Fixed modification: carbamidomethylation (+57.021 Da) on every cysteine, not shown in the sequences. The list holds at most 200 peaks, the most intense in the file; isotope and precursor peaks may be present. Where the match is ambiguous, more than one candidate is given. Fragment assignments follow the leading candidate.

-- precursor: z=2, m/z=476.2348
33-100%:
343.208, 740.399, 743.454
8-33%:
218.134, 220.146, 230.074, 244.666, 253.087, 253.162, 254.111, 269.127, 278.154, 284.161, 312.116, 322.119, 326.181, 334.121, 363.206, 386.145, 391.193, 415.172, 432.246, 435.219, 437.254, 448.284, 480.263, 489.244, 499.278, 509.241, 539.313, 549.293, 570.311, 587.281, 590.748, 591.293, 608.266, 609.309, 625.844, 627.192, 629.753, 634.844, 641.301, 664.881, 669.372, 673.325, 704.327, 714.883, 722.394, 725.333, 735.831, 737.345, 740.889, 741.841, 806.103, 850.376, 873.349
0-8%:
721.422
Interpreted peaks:
343.21	y3 +PAR
480.26	y4 +H
609.31	y5 +E
722.39	y6 +L
230.07	b3 +GGD
326.18	y3-17
591.29	y5-18
Leading candidate: GGDLEHPAR (0.99)
Modifications: none
Formula: C39H62N14O14
Calculated mass: 950.4570 Da
Mass error: -2.0 ppm
Backbone bonds with an ion: 4 of 8
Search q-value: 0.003
Specificity: one end was not made by the enzyme
Residues whose order the peaks leave open: G1-D3, P7-R9

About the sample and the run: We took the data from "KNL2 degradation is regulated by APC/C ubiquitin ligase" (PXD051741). Sample from Arabidopsis thaliana. Recorded for this sample: extract: IgG bead affinity purification, in-gel tryptic digest. Enzymatic digestion was performed using trypsin. The measurements were made on maXis.